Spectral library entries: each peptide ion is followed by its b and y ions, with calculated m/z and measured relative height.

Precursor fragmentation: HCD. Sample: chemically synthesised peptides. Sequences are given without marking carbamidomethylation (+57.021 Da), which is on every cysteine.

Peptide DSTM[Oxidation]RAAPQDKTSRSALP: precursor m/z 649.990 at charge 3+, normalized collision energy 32
116.07 100 y1
203.07 4 b2
229.15 8 y2
272.17 1 y5 2+
304.13 1 b5 2+
339.65 3 b6 2+
375.17 5 b7 2+
423.69 3 b8 2+
430.25 9 y8 2+
487.72 1 b9 2+
487.77 1 y9 2+
545.24 1 b10 2+
551.80 1 y10 2+
600.32 14 y11 2+
607.25 2 b5
609.28 1 b11 2+
630.36 10 y6
635.84 1 y12 2+
659.81 3 b12 2+
671.36 1 y13 2+
678.29 4 b6
703.32 1 b13 2+
731.40 27 y7
749.32 29 b7
781.37 1 b14 2+
822.93 2 y15 2+
824.89 1 b15 2+
859.50 9 y8
860.41 15 b16 2+
873.45 2 y16 2+
916.95 35 b17 2+
916.97 35 y17 2+
974.53 8 y9
1089.46 5 b10
1102.59 2 y10
1199.64 2 y11

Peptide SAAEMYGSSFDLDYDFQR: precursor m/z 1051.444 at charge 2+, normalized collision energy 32
159.08 32 b2
175.12 23 y1
230.11 48 b3
303.18 12 y2
359.16 57 b4
450.25 61 y3
490.20 23 b5
565.27 21 y4
653.26 5 b6
710.28 3 b7
728.34 69 y5
806.85 3 y13 2+
843.36 32 y6
956.45 45 y7
1071.47 33 y8
1218.54 30 y9
1305.57 44 y10
1392.61 35 y11
1449.63 100 y12
1612.69 55 y13
1743.73 15 y14
1872.77 3 y15

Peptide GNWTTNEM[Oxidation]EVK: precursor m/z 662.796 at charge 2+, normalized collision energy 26
147.11 21 y1
172.07 16 b2
246.18 11 y2
358.15 24 b3
375.22 6 y3
383.18 1 y6 2+
433.70 1 y7 2+
459.20 15 b4
484.22 3 y8 2+
522.26 11 y4
560.25 6 b5
577.26 50 y9 2+
634.28 2 y10 2+
651.30 12 y5
674.29 1 b6
765.34 34 y6
803.33 1 b7
866.39 92 y7
967.44 100 y8
1079.41 1 b9
1153.52 16 y9
1178.48 4 b10

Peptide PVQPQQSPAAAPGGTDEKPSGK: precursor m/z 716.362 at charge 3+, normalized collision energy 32
147.11 2 y1
197.13 1 b2
204.13 2 y2
291.17 2 y3
323.18 1 y6 2+
325.19 8 b3
388.22 21 y4
431.22 2 y8 2+
459.73 3 y9 2+
488.24 5 y10 2+
516.31 7 y5
536.77 100 y11 2+
550.30 1 b5
572.29 12 y12 2+
645.36 10 y6
678.36 2 b6
760.38 5 y7
765.39 2 b7
861.43 3 y8
862.44 3 b8
918.45 7 y9
933.48 1 b9
975.47 20 y10
1004.52 12 b10
1072.53 48 y11
1075.55 16 b11
1143.56 4 y12
1214.60 2 y13

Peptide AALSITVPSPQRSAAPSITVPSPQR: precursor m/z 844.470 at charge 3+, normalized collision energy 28
143.08 2 b2
175.12 1 y1
244.13 1 y4 2+
256.17 4 b3
292.66 1 y5 2+
303.18 1 y2
343.20 7 b4
400.23 1 y3
456.28 2 b5
487.26 1 y4
541.30 4 y10 2+
557.33 2 b6
576.82 1 y11 2+
584.32 14 y5
656.40 2 b7
683.38 2 y6
725.90 1 b15 2+
733.91 1 y14 2+
784.43 5 y7
846.46 2 y16 2+
889.98 2 y17 2+
897.52 1 y8
938.51 100 y18 2+
984.55 1 y9
988.04 11 y19 2+
1038.56 30 y20 2+
1065.59 1 b11
1081.60 7 y10
1095.11 6 y21 2+
1138.62 7 y22 2+
1152.64 2 y11
1195.16 1 y23 2+
1310.71 1 y13
1379.76 1 b14
1450.80 3 b15

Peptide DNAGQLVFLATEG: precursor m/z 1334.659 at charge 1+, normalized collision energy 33
205.08 3 y2
230.08 15 b2
301.11 30 b3
306.13 9 y3
358.14 14 b4
377.17 3 y4
486.19 53 b5
599.28 100 b6
637.32 6 y6
698.35 56 b7
845.42 27 b8
958.50 15 b9
1029.54 5 b10

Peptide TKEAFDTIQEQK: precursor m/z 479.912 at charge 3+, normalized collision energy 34
147.11 29 y1
230.15 25 b2
266.64 10 y4 2+
275.17 32 y2
323.18 7 y5 2+
346.67 7 b6 2+
359.19 15 b3
397.19 10 b7 2+
404.21 24 y3
430.23 24 b4
532.27 100 y4
577.30 18 b5
645.36 42 y5
692.33 32 b6
746.40 20 y6
793.37 39 b7
861.43 13 y7
906.46 2 b8